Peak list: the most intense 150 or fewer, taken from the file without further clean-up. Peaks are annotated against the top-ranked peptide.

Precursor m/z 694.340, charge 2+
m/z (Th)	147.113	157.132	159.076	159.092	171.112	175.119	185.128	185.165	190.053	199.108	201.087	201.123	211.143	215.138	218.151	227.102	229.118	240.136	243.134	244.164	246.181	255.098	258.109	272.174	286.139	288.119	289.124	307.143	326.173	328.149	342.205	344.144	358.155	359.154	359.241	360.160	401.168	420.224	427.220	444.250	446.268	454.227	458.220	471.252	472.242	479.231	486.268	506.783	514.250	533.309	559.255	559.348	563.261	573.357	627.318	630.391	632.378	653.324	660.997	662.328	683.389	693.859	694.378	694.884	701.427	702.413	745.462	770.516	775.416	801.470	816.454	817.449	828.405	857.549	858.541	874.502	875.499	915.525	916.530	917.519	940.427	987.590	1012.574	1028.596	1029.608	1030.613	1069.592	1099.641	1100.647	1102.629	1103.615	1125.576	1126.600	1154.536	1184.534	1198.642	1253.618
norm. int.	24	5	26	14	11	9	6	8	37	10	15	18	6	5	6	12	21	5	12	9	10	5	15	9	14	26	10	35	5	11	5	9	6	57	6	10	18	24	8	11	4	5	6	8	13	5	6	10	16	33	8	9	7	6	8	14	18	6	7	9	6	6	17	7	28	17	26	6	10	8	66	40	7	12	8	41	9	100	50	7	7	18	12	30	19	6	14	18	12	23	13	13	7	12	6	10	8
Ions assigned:
147.113,y1
190.053,b1
201.123,y2-NH3
218.151,y2
255.098,b2-CH4SO
506.783,y9++
573.357,y5
702.413,y6
801.470,y7
915.525,y8
916.530,y8 iso1
1012.574,y9
1069.592,y10
1198.642,y11
Call: (ac)-M(ox)EGPNVEELLAK
Estimated confidence: 99%
Molecular formula: C59H98N14O22S
Calculated monoisotopic mass: 1386.6701 Da
Backbone bonds with an ion: 9 of 11
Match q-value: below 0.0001
Observed mass: 1386.665 Da
Looks chimeric with: TGEAIVDAALSALR [z=2] - b2 159.076, y1 175.119, b3 288.119, b4 359.154, y3 359.241, b5 472.242, y6 630.391, y8 816.454

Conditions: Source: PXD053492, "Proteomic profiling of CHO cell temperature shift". Biological source: Cricetulus griseus. Experimental condition: strain: CHO-K1 (monoclonal antibody producing); material: cells; medium: SFM-II; treatment: temperature shift to 31 °C. The digest was prepared with trypsin. The fragmentation method was HCD, and the measurements were made on Orbitrap Eclipse.